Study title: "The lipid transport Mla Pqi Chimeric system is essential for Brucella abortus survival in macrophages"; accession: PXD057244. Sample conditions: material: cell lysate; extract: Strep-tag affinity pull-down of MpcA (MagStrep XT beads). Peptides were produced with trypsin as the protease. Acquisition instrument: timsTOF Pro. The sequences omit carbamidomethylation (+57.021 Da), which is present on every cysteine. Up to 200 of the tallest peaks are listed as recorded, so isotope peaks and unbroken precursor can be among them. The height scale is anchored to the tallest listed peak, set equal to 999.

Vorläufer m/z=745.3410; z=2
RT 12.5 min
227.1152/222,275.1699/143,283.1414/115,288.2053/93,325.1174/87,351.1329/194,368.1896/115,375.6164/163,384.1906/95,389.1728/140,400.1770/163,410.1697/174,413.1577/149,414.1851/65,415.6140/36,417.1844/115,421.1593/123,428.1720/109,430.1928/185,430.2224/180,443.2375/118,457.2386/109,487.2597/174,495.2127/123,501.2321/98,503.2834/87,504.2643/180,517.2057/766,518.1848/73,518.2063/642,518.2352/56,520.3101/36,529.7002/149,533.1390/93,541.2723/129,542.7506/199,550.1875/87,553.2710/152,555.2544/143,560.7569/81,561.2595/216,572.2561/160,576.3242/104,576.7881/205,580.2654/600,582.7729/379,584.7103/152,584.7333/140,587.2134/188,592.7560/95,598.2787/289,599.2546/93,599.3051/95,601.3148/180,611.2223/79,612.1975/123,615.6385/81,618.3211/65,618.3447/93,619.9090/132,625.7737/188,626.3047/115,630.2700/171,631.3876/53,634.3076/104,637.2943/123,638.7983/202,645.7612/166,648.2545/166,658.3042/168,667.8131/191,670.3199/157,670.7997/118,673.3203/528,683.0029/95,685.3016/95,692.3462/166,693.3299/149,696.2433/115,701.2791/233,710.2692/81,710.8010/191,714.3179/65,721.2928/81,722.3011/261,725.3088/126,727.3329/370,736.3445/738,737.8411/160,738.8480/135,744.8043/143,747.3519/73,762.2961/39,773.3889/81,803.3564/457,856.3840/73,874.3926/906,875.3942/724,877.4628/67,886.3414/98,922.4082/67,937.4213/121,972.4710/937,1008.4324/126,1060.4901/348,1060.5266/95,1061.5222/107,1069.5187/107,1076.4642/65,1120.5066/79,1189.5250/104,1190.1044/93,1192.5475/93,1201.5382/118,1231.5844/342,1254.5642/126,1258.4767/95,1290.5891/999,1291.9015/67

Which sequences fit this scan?
AQTESVAERPSN(deam)EA (0.90)

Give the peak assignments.
421.1593 [y4] | 803.3564 [y7] | 874.3926 [y8] | 1060.4901 [y10] | 1189.5250 [y11] | 1290.5891 [y12] | 430.1928 [b4] | 972.4710 [b9] | 1069.5187 [b10] | 856.3840 [y8-18] | 283.1414 [b3-18] | 598.2787 [b6-18] | 1254.5642 [b12-17] | 736.3445 [p-18^2] | 875.3942 [y8 M+1]